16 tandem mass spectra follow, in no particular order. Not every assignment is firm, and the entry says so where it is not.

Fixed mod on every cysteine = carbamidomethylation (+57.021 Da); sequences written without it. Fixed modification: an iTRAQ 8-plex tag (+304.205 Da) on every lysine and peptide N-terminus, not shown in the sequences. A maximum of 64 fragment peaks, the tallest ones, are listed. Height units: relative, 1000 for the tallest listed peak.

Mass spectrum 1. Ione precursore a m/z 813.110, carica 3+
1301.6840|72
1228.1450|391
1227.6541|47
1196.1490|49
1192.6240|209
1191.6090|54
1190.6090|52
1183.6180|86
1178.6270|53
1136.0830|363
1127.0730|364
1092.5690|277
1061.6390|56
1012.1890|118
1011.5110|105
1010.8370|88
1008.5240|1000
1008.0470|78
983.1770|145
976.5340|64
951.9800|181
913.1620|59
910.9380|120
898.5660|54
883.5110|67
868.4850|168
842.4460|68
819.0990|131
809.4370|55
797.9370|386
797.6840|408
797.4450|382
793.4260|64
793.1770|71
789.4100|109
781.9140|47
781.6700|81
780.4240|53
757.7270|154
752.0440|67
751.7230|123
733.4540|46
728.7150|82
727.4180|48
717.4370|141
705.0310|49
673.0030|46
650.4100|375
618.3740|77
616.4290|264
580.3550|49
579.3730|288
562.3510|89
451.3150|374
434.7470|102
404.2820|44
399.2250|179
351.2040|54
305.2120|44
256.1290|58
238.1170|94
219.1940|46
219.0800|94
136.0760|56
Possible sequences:
1. LVVPGQYGQGGSFDFEK picked at isotope +1 (prob. 98%)
Peak assignments: 451.3150: y(1), 580.3550: y(2), 727.4180: y(3), 842.4460: y(4), 1190.6090: y(8), 910.9380: y(14)++, 616.4290: b(3), 898.5660: b(6), 1061.6390: b(7), 562.3510: y(2)-H2O, 951.9800: y(15)-NH3++, 136.0760: imm. Y, 305.2120: tag ion, 1191.6090: y(8) M+1

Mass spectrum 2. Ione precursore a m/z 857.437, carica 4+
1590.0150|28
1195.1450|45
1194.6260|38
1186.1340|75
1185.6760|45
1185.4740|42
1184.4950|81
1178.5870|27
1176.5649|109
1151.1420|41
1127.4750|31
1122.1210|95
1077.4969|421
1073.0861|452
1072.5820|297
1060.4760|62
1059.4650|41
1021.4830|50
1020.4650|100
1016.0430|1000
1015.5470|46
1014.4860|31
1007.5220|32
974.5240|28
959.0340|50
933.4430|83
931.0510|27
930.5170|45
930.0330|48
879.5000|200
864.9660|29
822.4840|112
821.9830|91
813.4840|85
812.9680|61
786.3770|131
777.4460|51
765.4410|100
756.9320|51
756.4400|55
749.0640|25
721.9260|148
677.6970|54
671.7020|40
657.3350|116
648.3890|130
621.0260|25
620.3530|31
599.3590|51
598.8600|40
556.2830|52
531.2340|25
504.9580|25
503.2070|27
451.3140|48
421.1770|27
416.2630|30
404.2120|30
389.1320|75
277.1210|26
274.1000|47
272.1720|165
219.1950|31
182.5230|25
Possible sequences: no confident match

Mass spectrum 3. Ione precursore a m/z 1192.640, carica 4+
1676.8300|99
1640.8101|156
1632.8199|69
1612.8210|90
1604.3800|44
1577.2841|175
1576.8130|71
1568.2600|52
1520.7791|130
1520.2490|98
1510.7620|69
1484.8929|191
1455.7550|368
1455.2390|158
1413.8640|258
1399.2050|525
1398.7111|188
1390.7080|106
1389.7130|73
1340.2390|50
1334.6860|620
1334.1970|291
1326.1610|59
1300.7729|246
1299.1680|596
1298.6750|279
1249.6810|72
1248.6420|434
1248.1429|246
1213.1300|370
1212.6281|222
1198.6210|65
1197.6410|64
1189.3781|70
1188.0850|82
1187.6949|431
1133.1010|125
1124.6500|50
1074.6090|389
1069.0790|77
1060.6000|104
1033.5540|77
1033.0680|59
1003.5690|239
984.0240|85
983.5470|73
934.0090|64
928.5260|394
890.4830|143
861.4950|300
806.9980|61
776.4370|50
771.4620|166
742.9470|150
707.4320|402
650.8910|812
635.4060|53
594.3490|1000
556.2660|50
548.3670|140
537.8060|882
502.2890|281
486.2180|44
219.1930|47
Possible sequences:
1. ASALENIAILLAGANELEATACQAVVDELQALHAQPESPK picked at isotope +3 (prob. 90%)
Peak assignments: 548.3670: y(2), 635.4060: y(3), 861.4950: y(5), 1060.6000: y(7), 1197.6410: y(8), 934.0090: y(14)++, 983.5470: y(15)++, 1033.0680: y(16)++, 1212.6281: y(19)++, 1248.1429: y(20)++, 1298.6750: y(21)++, 1334.1970: y(22)++, 1398.7111: y(23)++, 1455.2390: y(24)++, 1576.8130: y(26)++, 1640.8101: y(28)++, 776.4370: b(5), 890.4830: b(6), 1003.5690: b(7), 1074.6090: b(8), 1187.6949: b(9), 1300.7729: b(10), 1413.8640: b(11), 1484.8929: b(12), 1389.7130: y(23)-H2O++, 1510.7620: y(25)-H2O++, 1568.2600: y(26)-NH3++, 486.2180: internal NELE, 1213.1300: y(19)++ M+1, 1248.6420: y(20)++ M+1, 1299.1680: y(21)++ M+1, 1399.2050: y(23)++ M+1

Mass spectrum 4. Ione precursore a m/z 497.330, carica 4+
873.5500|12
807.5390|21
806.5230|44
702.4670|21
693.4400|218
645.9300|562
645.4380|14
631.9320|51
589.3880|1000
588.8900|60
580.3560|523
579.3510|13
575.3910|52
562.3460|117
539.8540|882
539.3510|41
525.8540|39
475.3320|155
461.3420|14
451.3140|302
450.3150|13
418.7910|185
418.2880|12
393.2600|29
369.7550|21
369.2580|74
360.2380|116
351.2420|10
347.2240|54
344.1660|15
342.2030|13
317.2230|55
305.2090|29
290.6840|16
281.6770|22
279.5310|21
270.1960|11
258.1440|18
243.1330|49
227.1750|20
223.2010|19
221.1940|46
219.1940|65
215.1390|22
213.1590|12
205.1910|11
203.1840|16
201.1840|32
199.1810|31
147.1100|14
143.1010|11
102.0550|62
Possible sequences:
1. KVLEVLIEK picked at isotope +3 (prob. 99%)
Peak assignments: 451.3140: y(1), 580.3560: y(2), 290.6840: y(2)++, 693.4400: y(3), 347.2240: y(3)++, 806.5230: y(4), 369.2580: b(1)++, 418.7910: b(2)++, 475.3320: b(3)++, 539.8540: b(4)++, 589.3880: b(5)++, 645.9300: b(6)++, 702.4670: b(7)++, 562.3460: y(2)-H2O, 281.6770: y(2)-H2O++, 199.1810: internal LI-CO, 213.1590: internal VL, 215.1390: internal LE-CO, 227.1750: internal LI, 243.1330: internal LE, 342.2030: internal VLE, 102.0550: imm. E, 305.2090: tag ion

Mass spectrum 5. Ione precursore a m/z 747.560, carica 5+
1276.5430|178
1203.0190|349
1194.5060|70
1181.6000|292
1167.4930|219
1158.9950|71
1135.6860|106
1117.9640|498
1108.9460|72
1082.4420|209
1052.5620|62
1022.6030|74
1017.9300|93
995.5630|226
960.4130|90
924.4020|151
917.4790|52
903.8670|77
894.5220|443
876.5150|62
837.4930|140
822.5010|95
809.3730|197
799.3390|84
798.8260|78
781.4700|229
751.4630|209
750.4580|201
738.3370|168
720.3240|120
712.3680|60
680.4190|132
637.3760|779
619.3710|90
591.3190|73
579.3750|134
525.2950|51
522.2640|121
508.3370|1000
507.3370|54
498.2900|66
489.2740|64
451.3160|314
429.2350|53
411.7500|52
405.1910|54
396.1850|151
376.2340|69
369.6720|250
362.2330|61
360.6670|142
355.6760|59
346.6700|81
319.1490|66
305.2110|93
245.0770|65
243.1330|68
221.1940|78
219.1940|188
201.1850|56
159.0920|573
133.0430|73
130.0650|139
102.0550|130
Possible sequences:
1. GCDTADCNDDAVHALDEAVAFWTGSLEGK picked at isotope +1 (prob. 99%)
Peak assignments: 451.3160: y(1), 508.3370: y(2), 637.3760: y(3), 750.4580: y(4), 837.4930: y(5), 894.5220: y(6), 995.5630: y(7), 498.2900: y(7)++, 591.3190: y(8)++, 712.3680: y(17)+++, 362.2330: b(1), 522.2640: b(2), 738.3370: b(4), 809.3730: b(5), 924.4020: b(6), 903.8670: b(14)++, 960.4130: b(15)++, 1017.9300: b(16)++, 1082.4420: b(17)++, 1117.9640: b(18)++, 1167.4930: b(19)++, 1203.0190: b(20)++, 1276.5430: b(21)++, 619.3710: y(3)-H2O, 876.5150: y(6)-H2O, 489.2740: y(7)-H2O++, 720.3240: b(4)-H2O, 1108.9460: b(18)-H2O++, 1158.9950: b(19)-NH3++, 1194.5060: b(20)-NH3++, 243.1330: internal LE, 245.0770: internal DE, 405.1910: internal AFW, 102.0550: imm. E, 133.0430: imm. C(cam), 159.0920: imm. W, 305.2110: tag ion, 751.4630: y(4) M+1

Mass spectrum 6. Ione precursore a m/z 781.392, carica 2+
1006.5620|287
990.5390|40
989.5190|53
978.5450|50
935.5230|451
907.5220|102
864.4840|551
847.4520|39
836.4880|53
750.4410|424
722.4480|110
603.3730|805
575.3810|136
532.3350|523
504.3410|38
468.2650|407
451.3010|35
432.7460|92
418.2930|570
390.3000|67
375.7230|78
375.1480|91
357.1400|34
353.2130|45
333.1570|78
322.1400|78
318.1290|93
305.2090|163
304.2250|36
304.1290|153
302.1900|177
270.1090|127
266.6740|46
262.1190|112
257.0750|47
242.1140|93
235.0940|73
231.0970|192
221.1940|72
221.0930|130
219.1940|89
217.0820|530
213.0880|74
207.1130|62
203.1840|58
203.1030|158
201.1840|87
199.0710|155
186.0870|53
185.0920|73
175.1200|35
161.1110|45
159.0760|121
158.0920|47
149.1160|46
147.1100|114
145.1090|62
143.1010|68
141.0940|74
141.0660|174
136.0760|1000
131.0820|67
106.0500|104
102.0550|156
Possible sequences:
1. INAFNAAYGTES (prob. 99%)
Peak assignments: 106.0500: y(1), 235.0940: y(2), 418.2930: b(1), 532.3350: b(2), 603.3730: b(3), 750.4410: b(4), 864.4840: b(5), 935.5230: b(6), 1006.5620: b(7), 217.0820: y(2)-H2O, 318.1290: y(3)-H2O, 375.1480: y(4)-H2O, 847.4520: b(5)-NH3, 989.5190: b(7)-NH3, 390.3000: a(1), 504.3410: a(2), 575.3810: a(3), 722.4480: a(4), 836.4880: a(5), 907.5220: a(6), 131.0820: internal GT-CO, 141.0660: internal GT-H2O, 158.0920: internal NA-CO, 159.0760: internal GT, 186.0870: internal NA, 203.1030: internal TE-CO, 213.0880: internal TE-H2O, 221.0930: internal YG, 231.0970: internal TE, 262.1190: internal FN, 304.1290: internal YGT-H2O, 322.1400: internal YGT, 333.1570: internal NAF, 102.0550: imm. E, 136.0760: imm. Y, 305.2090: tag ion

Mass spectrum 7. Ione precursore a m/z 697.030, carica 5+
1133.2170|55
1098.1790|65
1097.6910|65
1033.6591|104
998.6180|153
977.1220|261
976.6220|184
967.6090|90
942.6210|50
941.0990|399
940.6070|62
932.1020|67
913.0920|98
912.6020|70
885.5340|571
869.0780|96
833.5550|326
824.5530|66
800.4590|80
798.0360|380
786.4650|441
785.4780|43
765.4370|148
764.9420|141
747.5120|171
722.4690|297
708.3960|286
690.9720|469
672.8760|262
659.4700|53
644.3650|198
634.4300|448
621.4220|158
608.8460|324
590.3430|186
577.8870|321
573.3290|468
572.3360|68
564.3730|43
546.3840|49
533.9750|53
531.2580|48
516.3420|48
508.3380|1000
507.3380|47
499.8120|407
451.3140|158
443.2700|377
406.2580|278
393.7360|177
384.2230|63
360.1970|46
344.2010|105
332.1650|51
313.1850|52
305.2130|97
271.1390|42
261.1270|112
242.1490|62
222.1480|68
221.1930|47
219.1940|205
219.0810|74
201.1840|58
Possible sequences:
1. TPSPVVLM[Oxidation]AAGALAGSAATLLLKTLGK picked at isotope +1 (prob. 99%)
Peak assignments: 451.3140: y(1), 508.3380: y(2), 621.4220: y(3), 722.4690: y(4), 577.8870: y(5)++, 634.4300: y(6)++, 690.9720: y(7)++, 747.5120: y(8)++, 798.0360: y(9)++, 833.5550: y(10)++, 869.0780: y(11)++, 941.0990: y(13)++, 976.6220: y(14)++, 406.2580: b(1), 590.3430: b(3), 786.4650: b(5), 885.5340: b(6), 998.6180: b(7), 824.5530: y(10)-H2O++, 932.1020: y(13)-H2O++, 967.6090: y(14)-H2O++, 572.3360: b(3)-H2O, 219.0810: internal M[Oxidation]A, 242.1490: internal GAL, 261.1270: internal LM[Oxidation], 271.1390: internal AAGA, 313.1850: internal AGAL, 332.1650: internal LM[Oxidation]A, 360.1970: internal VLM[Oxidation], 659.4700: internal LLK, 305.2130: tag ion, 977.1220: y(14)++ M+1

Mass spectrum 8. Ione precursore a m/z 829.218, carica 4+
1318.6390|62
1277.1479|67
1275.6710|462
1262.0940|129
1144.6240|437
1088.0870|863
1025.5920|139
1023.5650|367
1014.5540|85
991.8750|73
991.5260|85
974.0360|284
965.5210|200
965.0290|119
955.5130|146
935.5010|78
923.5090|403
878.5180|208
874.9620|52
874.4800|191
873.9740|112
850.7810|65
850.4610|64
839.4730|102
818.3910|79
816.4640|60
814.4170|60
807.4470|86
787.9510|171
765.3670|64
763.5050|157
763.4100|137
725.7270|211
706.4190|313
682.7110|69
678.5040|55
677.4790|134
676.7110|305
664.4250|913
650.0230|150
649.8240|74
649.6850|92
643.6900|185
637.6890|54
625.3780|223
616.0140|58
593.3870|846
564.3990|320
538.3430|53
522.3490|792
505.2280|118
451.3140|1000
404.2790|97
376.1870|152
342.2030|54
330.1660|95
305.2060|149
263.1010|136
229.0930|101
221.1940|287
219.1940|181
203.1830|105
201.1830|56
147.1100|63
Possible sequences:
1. SAGSTVATKYGDVTVELFDVAAAK picked at isotope +1 (prob. 99%)
Peak assignments: 451.3140: y(1), 522.3490: y(2), 593.3870: y(3), 664.4250: y(4), 763.5050: y(5), 878.5180: y(6), 1025.5920: y(7), 807.4470: b(6), 706.4190: b(9)++, 787.9510: b(10)++, 816.4640: b(11)++, 873.9740: b(12)++, 923.5090: b(13)++, 974.0360: b(14)++, 1023.5650: b(15)++, 1088.0870: b(16)++, 1144.6240: b(17)++, 1275.6710: b(19)++, 965.0290: b(14)-H2O++, 965.5210: b(14)-NH3++, 1014.5540: b(15)-H2O++, 263.1010: internal FD, 330.1660: internal TVE, 342.2030: internal VEL, 376.1870: internal LFD, 505.2280: internal ELFD, 874.4800: b(12)++ M+1

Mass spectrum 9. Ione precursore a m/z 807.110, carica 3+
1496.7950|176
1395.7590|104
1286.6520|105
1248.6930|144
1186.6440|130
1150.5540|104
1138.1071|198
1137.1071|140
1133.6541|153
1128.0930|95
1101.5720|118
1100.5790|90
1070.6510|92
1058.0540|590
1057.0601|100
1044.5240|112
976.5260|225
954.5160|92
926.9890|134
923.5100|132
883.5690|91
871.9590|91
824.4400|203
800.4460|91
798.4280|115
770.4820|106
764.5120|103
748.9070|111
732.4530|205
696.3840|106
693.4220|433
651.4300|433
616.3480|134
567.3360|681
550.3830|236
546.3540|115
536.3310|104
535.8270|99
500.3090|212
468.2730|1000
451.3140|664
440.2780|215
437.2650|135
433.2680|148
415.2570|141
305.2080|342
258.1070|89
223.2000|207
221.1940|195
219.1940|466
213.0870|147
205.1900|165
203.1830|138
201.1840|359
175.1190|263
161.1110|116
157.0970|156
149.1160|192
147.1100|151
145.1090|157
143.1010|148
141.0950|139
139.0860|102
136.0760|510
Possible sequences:
1. YVQ[Deamidated]QVTFDSYLYKR (prob. 95%)
Peak assignments: 175.1190: y(1), 770.4820: y(3), 883.5690: y(4), 1133.6541: y(6), 1248.6930: y(7), 1395.7590: y(8), 1496.7950: y(9), 748.9070: y(9)++, 798.4280: y(10)++, 926.9890: y(12)++, 976.5260: y(13)++, 468.2730: b(1), 567.3360: b(2), 696.3840: b(3), 824.4400: b(4), 923.5100: b(5), 1286.6520: b(8), 440.2780: a(1), 136.0760: imm. Y

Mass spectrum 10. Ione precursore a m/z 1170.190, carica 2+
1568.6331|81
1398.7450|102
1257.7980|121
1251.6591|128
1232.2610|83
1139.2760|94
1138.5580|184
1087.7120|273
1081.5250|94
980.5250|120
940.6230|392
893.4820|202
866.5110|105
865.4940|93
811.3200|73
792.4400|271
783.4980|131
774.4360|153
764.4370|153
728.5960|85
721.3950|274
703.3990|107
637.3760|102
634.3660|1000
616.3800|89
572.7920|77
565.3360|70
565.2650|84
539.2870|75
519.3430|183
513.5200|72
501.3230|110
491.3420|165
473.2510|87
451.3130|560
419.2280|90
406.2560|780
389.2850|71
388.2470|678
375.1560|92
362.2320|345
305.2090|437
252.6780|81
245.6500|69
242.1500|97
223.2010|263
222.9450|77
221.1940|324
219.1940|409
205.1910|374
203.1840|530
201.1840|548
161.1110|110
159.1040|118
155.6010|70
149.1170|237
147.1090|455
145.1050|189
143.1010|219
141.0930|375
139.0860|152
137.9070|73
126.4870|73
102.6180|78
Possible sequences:
1. TLDSATSTGIFGKK picked at isotope +1 (prob. 99%)
Peak assignments: 451.3130: y(1), 940.6230: y(3), 1087.7120: y(4), 1257.7980: y(6), 406.2560: b(1), 519.3430: b(2), 634.3660: b(3), 721.3950: b(4), 792.4400: b(5), 893.4820: b(6), 980.5250: b(7), 1138.5580: b(9), 1251.6591: b(10), 1398.7450: b(11), 501.3230: b(2)-H2O, 703.3990: b(4)-H2O, 774.4360: b(5)-H2O, 491.3420: a(2), 764.4370: a(5), 419.2280: internal TGIF, 305.2090: tag ion

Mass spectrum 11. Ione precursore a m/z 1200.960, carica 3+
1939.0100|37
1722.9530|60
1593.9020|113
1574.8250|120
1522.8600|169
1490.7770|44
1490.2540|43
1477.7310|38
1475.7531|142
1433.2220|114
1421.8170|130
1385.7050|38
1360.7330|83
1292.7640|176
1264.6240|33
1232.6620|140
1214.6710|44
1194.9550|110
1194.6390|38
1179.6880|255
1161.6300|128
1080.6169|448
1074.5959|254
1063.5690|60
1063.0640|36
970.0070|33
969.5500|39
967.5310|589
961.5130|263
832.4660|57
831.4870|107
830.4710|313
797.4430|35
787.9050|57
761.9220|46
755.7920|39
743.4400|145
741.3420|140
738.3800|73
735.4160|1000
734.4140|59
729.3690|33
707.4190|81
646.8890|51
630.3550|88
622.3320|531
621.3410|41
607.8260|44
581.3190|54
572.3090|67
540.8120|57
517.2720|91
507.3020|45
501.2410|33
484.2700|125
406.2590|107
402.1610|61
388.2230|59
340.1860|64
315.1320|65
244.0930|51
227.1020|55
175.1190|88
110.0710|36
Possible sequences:
1. TTDIPELSAQDVSSEEATELVIHSLLENVR picked at isotope +1 (prob. 99%)
Peak assignments: 175.1190: y(1), 388.2230: y(3), 517.2720: y(4), 630.3550: y(5), 743.4400: y(6), 830.4710: y(7), 967.5310: y(8), 484.2700: y(8)++, 1080.6169: y(9), 540.8120: y(9)++, 1179.6880: y(10), 1292.7640: y(11), 646.8890: y(11)++, 1421.8170: y(12), 1522.8600: y(13), 761.9220: y(13)++, 1593.9020: y(14), 797.4430: y(14)++, 1722.9530: y(15), 1939.0100: y(17), 970.0070: y(17)++, 1063.0640: y(19)++, 1433.2220: y(26)++, 406.2590: b(1), 507.3020: b(2), 622.3320: b(3), 735.4160: b(4), 832.4660: b(5), 961.5130: b(6), 1074.5959: b(7), 1161.6300: b(8), 1232.6620: b(9), 1360.7330: b(10), 1475.7531: b(11), 1574.8250: b(12), 1385.7050: b(23)++, 1214.6710: b(9)-H2O, 707.4190: a(4), 1194.9550: p-NH3+++, 227.1020: internal PE, 244.0930: internal QD, 315.1320: internal AQD, 340.1860: internal IPE, 402.1610: internal SAQD, 110.0710: imm. H, 1063.5690: y(19)++ M+1

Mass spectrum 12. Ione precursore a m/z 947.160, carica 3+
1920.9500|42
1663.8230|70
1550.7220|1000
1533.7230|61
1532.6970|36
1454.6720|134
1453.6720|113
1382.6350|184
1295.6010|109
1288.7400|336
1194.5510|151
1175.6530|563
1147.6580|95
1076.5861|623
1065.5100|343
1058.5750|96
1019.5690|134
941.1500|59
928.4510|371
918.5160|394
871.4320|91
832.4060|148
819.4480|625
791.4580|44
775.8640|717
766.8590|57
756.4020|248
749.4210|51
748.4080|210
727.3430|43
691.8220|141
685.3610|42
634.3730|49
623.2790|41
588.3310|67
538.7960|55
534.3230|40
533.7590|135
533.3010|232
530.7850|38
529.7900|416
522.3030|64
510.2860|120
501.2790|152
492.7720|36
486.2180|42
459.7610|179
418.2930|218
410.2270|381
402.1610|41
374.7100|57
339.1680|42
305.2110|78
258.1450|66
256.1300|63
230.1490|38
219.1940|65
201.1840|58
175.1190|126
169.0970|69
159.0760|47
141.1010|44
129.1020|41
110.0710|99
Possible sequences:
1. IDTNAVTGVLPASTEHGDAYYLAR picked at isotope +1 (prob. 99%)
Peak assignments: 175.1190: y(1), 522.3030: y(4), 685.3610: y(5), 756.4020: y(6), 871.4320: y(7), 928.4510: y(8), 1065.5100: y(9), 1194.5510: y(10), 1295.6010: y(11), 1382.6350: y(12), 691.8220: y(12)++, 1453.6720: y(13), 727.3430: y(13)++, 1550.7220: y(14), 775.8640: y(14)++, 1663.8230: y(15), 832.4060: y(15)++, 1920.9500: y(18), 418.2930: b(1), 634.3730: b(3), 748.4080: b(4), 819.4480: b(5), 918.5160: b(6), 1019.5690: b(7), 1076.5861: b(8), 1175.6530: b(9), 1288.7400: b(10), 1532.6970: y(14)-H2O, 766.8590: y(14)-H2O++, 1058.5750: b(8)-H2O, 791.4580: a(5), 1147.6580: a(9), 941.1500: p-NH3+++, 141.1010: internal PA-CO, 159.0760: internal TG, 169.0970: internal PA, 256.1300: internal PAS, 258.1450: internal VTG, 402.1610: internal DTNA, 486.2180: internal PASTE, 623.2790: internal PASTEH, 110.0710: imm. H, 305.2110: tag ion, 1454.6720: y(13) M+1

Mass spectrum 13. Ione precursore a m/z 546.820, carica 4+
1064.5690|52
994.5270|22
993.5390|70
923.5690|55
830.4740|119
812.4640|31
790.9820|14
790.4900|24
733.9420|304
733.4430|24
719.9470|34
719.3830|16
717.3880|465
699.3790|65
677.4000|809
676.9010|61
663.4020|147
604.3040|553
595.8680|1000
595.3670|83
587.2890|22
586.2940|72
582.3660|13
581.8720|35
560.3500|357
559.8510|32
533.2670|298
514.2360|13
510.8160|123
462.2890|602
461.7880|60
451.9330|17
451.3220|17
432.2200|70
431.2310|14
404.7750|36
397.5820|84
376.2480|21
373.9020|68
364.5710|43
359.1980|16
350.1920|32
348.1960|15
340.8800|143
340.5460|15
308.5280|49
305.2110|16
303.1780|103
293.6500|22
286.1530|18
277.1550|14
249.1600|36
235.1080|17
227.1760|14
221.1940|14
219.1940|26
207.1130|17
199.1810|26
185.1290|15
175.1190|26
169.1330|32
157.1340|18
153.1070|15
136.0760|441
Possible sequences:
1. AKDPVAYLLATEQR picked at isotope +1 (prob. 99%)
Peak assignments: 175.1190: y(1), 303.1780: y(2), 432.2200: y(3), 533.2670: y(4), 604.3040: y(5), 717.3880: y(6), 359.1980: y(6)++, 830.4740: y(7), 993.5390: y(8), 1064.5690: y(9), 376.2480: b(1), 404.7750: b(2)++, 923.5690: b(3), 462.2890: b(3)++, 510.8160: b(4)++, 560.3500: b(5)++, 595.8680: b(6)++, 677.4000: b(7)++, 733.9420: b(8)++, 790.4900: b(9)++, 286.1530: y(2)-NH3, 586.2940: y(5)-H2O, 293.6500: y(5)-H2O++, 699.3790: y(6)-H2O, 350.1920: y(6)-H2O++, 812.4640: y(7)-H2O, 157.1340: internal LA-CO, 185.1290: internal LA, 199.1810: internal LL-CO, 207.1130: internal AY-CO, 227.1760: internal LL, 235.1080: internal AY, 249.1600: internal YL-CO, 277.1550: internal YL, 431.2310: internal PVAY, 136.0760: imm. Y, 305.2110: tag ion

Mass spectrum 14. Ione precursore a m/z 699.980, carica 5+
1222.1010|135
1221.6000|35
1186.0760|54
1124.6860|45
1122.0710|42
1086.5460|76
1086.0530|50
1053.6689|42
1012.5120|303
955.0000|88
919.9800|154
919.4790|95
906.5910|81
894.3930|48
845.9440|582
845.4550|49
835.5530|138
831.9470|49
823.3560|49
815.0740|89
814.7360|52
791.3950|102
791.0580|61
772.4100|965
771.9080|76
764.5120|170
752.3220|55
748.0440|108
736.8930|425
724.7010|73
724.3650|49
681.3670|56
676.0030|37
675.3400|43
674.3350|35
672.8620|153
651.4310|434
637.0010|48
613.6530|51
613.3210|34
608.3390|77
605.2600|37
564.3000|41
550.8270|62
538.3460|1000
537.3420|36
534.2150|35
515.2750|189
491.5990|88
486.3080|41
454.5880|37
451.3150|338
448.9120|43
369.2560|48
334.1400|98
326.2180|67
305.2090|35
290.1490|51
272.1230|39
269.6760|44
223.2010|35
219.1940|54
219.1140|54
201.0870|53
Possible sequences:
1. KYAEDEQAFFADFAEAFAALISK picked at isotope +1 (prob. 99%)
Peak assignments: 451.3150: y(1), 538.3460: y(2), 269.6760: y(2)++, 651.4310: y(3), 326.2180: y(3)++, 764.5120: y(4), 835.5530: y(5), 906.5910: y(6), 1053.6689: y(7), 1124.6860: y(8), 369.2560: b(1)++, 486.3080: b(3)++, 550.8270: b(4)++, 608.3390: b(5)++, 672.8620: b(6)++, 736.8930: b(7)++, 772.4100: b(8)++, 845.9440: b(9)++, 919.4790: b(10)++, 955.0000: b(11)++, 1012.5120: b(12)++, 1086.0530: b(13)++, 1186.0760: b(15)++, 1221.6000: b(16)++, 201.0870: internal AE, 272.1230: internal AEA, 290.1490: internal AFA, 334.1400: internal FAD, 305.2090: tag ion, 919.9800: b(10)++ M+1, 1086.5460: b(13)++ M+1, 1222.1010: b(16)++ M+1

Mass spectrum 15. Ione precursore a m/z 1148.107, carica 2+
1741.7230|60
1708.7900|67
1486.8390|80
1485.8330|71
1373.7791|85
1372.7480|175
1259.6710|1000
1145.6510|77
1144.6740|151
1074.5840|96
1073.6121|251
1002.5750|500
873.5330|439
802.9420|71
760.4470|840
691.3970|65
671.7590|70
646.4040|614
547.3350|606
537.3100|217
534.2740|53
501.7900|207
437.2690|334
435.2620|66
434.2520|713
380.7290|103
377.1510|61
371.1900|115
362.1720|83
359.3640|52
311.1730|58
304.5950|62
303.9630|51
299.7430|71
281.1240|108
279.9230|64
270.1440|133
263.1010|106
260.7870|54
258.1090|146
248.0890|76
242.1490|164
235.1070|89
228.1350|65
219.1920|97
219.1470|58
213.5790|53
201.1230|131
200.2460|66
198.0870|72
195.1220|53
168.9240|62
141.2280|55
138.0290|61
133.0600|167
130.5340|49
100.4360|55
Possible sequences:
1. ELVNLEAADILQSTVFN[Deamidated]N (prob. 75%)
2. ELVNLEAADILQSTVFNN picked at isotope +1 (prob. 5%)
The extra dalton could be deamidation or an isotope peak.
Peak assignments, assuming the first: 133.0600: y(1), 248.0890: y(2), 434.2520: b(1), 547.3350: b(2), 646.4040: b(3), 760.4470: b(4), 873.5330: b(5), 1002.5750: b(6), 1073.6121: b(7), 1259.6710: b(9), 1372.7480: b(10), 1485.8330: b(11), 201.1230: internal TV, 228.1350: internal NL, 235.1070: internal FN[Deamidated]-CO, 242.1490: internal LQ, 258.1090: internal AAD, 263.1010: internal FN[Deamidated], 362.1720: internal VFN[Deamidated], 371.1900: internal AADI, 1486.8390: b(11) M+1

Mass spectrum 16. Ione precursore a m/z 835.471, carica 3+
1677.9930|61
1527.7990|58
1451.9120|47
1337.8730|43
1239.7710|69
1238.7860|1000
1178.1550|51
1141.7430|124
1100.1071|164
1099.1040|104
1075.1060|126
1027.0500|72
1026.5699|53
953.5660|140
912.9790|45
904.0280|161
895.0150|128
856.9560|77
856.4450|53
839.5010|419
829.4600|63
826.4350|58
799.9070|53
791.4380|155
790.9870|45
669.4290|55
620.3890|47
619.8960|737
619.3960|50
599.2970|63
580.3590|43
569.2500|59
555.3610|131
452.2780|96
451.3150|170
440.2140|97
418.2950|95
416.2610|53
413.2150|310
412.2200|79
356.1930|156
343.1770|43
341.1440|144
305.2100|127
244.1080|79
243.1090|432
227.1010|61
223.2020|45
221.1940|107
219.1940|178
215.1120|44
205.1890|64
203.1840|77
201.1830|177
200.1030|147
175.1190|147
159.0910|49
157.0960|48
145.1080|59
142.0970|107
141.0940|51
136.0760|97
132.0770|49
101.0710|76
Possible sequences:
1. FGEYPSRENLTILVEK picked at isotope +1 (prob. 60%)
Peak assignments: 451.3150: y(1), 580.3590: y(2), 1026.5699: y(15)++, 452.2780: b(1), 799.9070: b(11)++, 856.4450: b(12)++, 912.9790: b(13)++, 1027.0500: b(15)++, 829.4600: p-NH3+++, 136.0760: imm. Y, 305.2100: tag ion

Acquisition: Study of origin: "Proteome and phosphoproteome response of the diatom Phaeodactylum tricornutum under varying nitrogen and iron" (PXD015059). Source species: Phaeodactylum tricornutum. The diatom Phaeodactylum tricornutum was grown under varying iron levels over a diel cycle, or under short-term nitrogen changes with different nitrogen sources. The proteome and phosphoproteome were profiled with iTRAQ labelling to find phosphorylation changes tied to nutrient status. Cleaved with trypsin. These spectra were measured on LTQ Orbitrap Velos.